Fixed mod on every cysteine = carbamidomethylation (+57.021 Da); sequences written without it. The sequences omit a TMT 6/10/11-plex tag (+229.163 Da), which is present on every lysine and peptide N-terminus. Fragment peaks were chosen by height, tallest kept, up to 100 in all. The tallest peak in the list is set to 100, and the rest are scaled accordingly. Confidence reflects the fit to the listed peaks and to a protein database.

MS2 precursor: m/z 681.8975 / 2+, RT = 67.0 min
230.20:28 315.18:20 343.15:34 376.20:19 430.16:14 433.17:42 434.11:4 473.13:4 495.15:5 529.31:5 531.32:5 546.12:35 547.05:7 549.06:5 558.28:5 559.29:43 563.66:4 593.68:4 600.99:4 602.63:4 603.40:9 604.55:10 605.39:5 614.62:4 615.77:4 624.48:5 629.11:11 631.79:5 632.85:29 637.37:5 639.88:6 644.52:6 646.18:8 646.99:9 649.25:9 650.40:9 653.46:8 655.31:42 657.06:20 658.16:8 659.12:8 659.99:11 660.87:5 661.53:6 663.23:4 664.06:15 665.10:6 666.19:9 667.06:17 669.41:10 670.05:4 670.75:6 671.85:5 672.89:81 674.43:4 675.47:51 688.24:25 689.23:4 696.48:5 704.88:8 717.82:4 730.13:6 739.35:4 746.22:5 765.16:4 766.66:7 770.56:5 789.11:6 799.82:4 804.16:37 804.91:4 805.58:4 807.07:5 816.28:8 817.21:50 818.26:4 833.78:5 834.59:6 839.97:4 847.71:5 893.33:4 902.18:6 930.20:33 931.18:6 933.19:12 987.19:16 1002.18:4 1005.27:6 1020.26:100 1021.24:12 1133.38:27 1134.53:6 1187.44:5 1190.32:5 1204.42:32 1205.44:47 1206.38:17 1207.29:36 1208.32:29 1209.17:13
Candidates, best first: {"ISEEELGK": "99%"}
Formula: C54[13C]8H105N11[15N]2O20 | Theoretical neutral mass: 1361.7808 Da | Matched intensity: 47% | Taxon: Mus musculus | Residues the ladder does not order: none
Peak labels: {"315.18": "a1", "343.15": "b1", "376.20": "y1", "430.16": "b2", "433.17": "y2", "434.11": "y2 isotope", "531.32": "a3", "546.12": "y3", "547.05": "y3 isotope", "559.29": "b3", "672.89": "p-H2O^2+", "675.47": "y4", "688.24": "b4", "689.23": "b4 isotope", "804.16": "y5", "817.21": "b5", "818.26": "b5 isotope", "930.20": "b6", "931.18": "b6 isotope", "933.19": "y6", "987.19": "b7", "1020.26": "y7", "1021.24": "y7 isotope"}

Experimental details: Source species: Mus musculus. Digest: trypsin. Tandem mass spectra were obtained by CID. The fragment scans are low resolution (about ±0.5 m/z).